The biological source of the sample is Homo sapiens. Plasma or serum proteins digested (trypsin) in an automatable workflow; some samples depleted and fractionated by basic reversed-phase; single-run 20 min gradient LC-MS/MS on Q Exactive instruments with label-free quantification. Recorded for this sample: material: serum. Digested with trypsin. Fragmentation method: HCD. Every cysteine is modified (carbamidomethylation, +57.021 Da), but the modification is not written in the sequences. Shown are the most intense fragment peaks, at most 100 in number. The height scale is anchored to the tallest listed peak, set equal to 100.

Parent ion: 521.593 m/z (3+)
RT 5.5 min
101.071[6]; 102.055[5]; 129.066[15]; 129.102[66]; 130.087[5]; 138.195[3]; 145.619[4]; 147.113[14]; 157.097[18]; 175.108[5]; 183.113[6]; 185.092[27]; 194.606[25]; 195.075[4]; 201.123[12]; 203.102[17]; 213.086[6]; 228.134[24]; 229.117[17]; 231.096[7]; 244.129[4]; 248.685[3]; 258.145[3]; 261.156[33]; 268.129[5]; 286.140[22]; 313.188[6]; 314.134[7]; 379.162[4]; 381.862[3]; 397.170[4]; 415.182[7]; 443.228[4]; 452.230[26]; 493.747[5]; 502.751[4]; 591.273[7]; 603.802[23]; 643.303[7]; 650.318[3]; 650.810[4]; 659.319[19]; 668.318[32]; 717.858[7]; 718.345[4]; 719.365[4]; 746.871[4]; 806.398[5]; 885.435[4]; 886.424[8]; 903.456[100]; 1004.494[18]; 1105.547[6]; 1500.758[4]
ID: AGVETTTPSKQSN(+0.98)NK
Estimated confidence: 0.85
Next best: AGVETTTPSKQ(+0.98)SNNK (0.10)
Theoretical neutral mass: 1561.7584 Da; Matched intensity: 86%
Annotation (top candidate): 101.071 (a2), 102.055 (imm. E), 129.066 (b2), 129.102 (y1-H2O), 130.087 (y1-NH3), 147.113 (y1), 157.097 (GV internal), 175.108 (TT-CO internal), 185.092 (PS internal), 201.123 (VE-CO internal), 203.102 (TT internal), 213.086 (ET-H2O internal), 228.134 (b3), 229.117 (VE internal), 231.096 (ET internal), 244.129 (y2-NH3), 261.156 (y2), 268.129 (GVE-H2O internal), 286.140 (GVE internal), 313.188 (PSK internal), 443.228 (y8-H2O++), 452.230 (y8++), 493.747 (y9-H2O++), 502.751 (y9++), 591.273 (y5), 603.802 (y11++), 643.303 (b13-NH3++), 659.319 (y12-H2O++), 668.318 (y12++), 717.858 (y13++), 719.365 (y6), 806.398 (y7), 885.435 (y8-H2O), 886.424 (y8-NH3), 903.456 (y8), 1004.494 (y9), 1105.547 (y10)